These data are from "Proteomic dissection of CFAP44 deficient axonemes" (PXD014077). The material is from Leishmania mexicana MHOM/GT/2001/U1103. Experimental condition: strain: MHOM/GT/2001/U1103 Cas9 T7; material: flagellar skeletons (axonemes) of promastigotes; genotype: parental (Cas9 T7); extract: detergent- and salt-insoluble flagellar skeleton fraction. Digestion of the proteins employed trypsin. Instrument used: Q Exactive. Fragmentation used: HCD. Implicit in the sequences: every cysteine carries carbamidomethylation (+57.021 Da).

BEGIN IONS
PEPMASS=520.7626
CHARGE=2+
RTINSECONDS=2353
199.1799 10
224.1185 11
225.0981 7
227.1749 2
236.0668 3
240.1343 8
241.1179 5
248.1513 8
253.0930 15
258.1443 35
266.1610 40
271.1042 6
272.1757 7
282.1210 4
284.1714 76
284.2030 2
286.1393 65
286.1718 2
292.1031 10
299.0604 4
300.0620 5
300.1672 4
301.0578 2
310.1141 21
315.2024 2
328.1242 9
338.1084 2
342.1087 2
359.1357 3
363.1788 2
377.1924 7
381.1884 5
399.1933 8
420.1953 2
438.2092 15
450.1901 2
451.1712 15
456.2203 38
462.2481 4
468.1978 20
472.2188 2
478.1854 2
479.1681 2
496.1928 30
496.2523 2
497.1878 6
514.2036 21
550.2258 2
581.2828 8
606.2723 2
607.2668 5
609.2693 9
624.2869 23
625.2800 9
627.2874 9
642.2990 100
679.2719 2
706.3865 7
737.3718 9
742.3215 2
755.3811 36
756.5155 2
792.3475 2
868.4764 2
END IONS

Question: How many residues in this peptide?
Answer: 9 residues in total.

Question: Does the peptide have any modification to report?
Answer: No modification to report.

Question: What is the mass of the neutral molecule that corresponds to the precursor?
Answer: A neutral mass of 1039.511 Da follows from (m/z − 1.00728) × 2.

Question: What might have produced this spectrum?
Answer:
  DGLIWGDHK | 99%

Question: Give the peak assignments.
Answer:
199.1799 int LI-CO
225.0981 int DH-CO
227.1749 int LI
253.0930 int DH
258.1443 a3
266.1610 y2-H2O
284.1714 y2
286.1393 b3
310.1141 int GDH
359.1357 int WGD
381.1884 y3-H2O
399.1933 y3
438.2092 y4-H2O
456.2203 y4
472.2188 int IWGD
496.1928 int WGDH
624.2869 y5-H2O
642.2990 y5
737.3718 y6-H2O
755.3811 y6
868.4764 y7